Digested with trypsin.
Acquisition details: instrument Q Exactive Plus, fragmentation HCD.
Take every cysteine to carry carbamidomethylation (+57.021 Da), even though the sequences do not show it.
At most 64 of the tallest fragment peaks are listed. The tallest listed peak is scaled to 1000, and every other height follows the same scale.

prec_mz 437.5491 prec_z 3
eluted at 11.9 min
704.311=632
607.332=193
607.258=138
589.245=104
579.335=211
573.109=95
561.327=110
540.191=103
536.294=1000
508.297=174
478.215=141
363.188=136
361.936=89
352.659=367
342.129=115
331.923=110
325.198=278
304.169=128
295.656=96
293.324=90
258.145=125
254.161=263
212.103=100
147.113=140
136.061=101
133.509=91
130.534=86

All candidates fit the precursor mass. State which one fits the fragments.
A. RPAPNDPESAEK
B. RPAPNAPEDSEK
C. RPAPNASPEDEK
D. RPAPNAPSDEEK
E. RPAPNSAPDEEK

RPAPNAPEDSEK, choice B. Matched ions (b and y): 4 for A, 11 for B, 8 for C, 9 for D and 4 for E.

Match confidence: almost certain, 99%
Annotation: 147.11 = y1 | 363.19 = y3 | 478.22 = y4 | 607.26 = y5 | 704.31 = y6 | 352.66 = y6^2+ | 254.16 = b2 | 325.20 = b3 | 536.29 = b5 | 607.33 = b6 | 304.17 = b6^2+ | 258.15 = y2-H2O | 589.25 = y5-H2O | 295.66 = b6-NH3^2+ | 508.30 = a5 | 579.34 = a6 | 212.10 = internal PN | 342.13 = internal PED